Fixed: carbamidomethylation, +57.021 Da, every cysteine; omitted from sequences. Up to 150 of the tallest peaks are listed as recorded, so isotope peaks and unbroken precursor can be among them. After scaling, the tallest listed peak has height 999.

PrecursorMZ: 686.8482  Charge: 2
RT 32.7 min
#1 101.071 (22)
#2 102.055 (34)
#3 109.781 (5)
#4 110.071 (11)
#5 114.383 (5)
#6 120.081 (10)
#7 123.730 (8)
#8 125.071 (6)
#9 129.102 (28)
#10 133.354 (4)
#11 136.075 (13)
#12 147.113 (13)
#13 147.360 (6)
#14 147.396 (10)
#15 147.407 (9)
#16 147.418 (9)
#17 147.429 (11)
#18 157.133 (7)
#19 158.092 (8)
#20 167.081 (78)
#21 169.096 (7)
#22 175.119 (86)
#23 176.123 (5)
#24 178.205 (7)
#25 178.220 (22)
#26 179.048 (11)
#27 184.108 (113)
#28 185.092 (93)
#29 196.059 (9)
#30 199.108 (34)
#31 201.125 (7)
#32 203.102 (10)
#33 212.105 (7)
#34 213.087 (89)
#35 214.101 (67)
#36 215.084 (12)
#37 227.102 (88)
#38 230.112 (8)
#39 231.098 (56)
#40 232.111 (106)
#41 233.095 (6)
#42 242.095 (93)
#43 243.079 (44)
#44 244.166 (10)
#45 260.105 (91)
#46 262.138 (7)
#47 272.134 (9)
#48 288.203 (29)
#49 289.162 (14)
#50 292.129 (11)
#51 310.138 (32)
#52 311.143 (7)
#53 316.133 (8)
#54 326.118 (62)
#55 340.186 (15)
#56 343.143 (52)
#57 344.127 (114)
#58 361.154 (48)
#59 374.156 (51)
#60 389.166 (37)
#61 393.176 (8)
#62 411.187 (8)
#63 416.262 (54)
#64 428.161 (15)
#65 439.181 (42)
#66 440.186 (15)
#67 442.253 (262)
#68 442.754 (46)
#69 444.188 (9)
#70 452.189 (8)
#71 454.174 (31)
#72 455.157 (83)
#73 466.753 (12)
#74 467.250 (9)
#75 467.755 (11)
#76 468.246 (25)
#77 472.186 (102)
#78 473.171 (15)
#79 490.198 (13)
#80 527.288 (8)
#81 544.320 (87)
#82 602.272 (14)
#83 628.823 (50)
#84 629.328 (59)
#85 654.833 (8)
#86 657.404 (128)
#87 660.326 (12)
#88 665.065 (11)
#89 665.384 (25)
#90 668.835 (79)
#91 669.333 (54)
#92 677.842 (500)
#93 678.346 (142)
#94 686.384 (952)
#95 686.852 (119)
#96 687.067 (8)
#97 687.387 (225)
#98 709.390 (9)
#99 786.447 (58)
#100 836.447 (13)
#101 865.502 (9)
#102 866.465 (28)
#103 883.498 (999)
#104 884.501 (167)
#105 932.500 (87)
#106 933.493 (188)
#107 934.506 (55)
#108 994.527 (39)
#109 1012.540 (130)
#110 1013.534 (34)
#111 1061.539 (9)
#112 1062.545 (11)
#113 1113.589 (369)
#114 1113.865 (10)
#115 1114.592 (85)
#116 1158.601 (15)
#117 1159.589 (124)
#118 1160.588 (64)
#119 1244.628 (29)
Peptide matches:
1. QMTEPELQQLR, 0.99
Modifications: none
Elemental formula: C57H97N17O20S
Calculated monoisotopic mass: 1371.6816 Da
Backbone bonds with an ion: 10 of 10
Neutral mass: 1371.682 Da
What each peak is: a1 = 101.071, imm(E) = 102.055, y1-NH3 = 158.092, y1 = 175.119, y1 isotope = 176.123, int EP-CO = 199.108, int TE-CO = 203.102, int TE-H2O = 213.087, int MT-H2O = 215.084, int EP = 227.102, int TE = 231.098, a2 = 232.111, int MT = 233.095, b2-H2O = 242.095, b2-NH3 = 243.079, b2 = 260.105, y2 = 288.203, int PEL = 340.186, b3-H2O = 343.143, b3-NH3 = 344.127, b3 = 361.154, y3 = 416.262, y7^2+ = 442.253, y7^2+ isotope = 442.754, int PELQ = 468.246, b4-H2O = 472.186, b4-NH3 = 473.171, b4 = 490.198, y4-NH3 = 527.288, y4 = 544.320, y5 = 657.404, parent-H2O^2+ = 677.842, parent-H2O^2+ isotope = 678.346, parent^2+ = 686.852, int PELQQL = 709.390, y6 = 786.447, y7-NH3 = 866.465, y7 = 883.498, y7 isotope = 884.501, y8-H2O = 994.527, y8 = 1012.540, y8 isotope = 1013.534, y9 = 1113.589, y9 isotope = 1114.592, y10 = 1244.628

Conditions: Sample details: run type: standard; material: synthetic tryptic peptide pool. Measured on Orbitrap Fusion ETD (HCD). Sample: chemically synthesised peptides.